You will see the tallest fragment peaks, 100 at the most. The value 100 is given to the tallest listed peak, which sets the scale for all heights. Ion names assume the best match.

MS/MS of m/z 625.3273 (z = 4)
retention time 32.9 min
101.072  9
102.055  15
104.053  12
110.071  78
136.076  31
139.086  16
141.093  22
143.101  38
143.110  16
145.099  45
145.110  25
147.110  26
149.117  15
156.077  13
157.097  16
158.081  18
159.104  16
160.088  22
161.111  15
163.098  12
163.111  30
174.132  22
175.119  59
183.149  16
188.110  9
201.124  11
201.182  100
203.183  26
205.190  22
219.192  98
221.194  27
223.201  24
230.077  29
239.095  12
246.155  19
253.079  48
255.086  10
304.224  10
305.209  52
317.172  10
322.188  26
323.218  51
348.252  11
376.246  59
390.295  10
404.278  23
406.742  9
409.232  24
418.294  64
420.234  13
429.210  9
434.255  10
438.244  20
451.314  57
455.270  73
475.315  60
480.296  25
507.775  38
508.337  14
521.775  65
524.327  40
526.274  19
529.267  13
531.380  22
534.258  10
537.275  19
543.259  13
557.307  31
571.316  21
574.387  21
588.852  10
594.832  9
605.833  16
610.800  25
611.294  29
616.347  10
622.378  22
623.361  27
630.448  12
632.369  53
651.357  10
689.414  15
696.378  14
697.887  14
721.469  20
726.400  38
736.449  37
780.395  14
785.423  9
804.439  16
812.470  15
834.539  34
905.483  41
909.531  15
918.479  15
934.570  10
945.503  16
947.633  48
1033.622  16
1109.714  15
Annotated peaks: 102.055 [immonium E] | 104.053 [immonium M] | 175.119 [y1] | 305.209 [tag ion] | 348.252 [a1] | 376.246 [b1] | 475.315 [b2] | 524.327 [y6 2+] | 574.387 [b3] | 588.852 [y7 2+] | 623.361 [y8-H2O 2+] | 632.369 [y8 2+] | 689.414 [b4] | 697.887 [y9 2+] | 721.469 [y3] | 726.400 [y10 2+] | 804.439 [b5] | 918.479 [b6] | 934.570 [y5]
Best match: (itraq8)-AVVDDNEGMSEINVNK(itraq8)R
Estimated confidence: 0.99
Modifications: an iTRAQ 8-plex tag on the N-terminus and an iTRAQ 8-plex tag on K16
Chemical formula: C90[13C]14H176N30[15N]2O36S
Theoretical neutral mass: 2497.3056 Da
Mass error: -10.2 ppm
Bonds covered: 14 of 16
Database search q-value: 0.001
Source protein: Hrp65 protein (C7M84_020310, A0A423SCI3)
Location: 190-206
Taxon: Penaeus vannamei
Observed mass: 2497.280 Da
Cleavage: one end was not made by the enzyme

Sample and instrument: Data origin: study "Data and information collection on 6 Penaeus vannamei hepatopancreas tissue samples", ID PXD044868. The sample originates from Penaeus vannamei. Digestion of the proteins employed trypsin. Spectra from Q Exactive HF.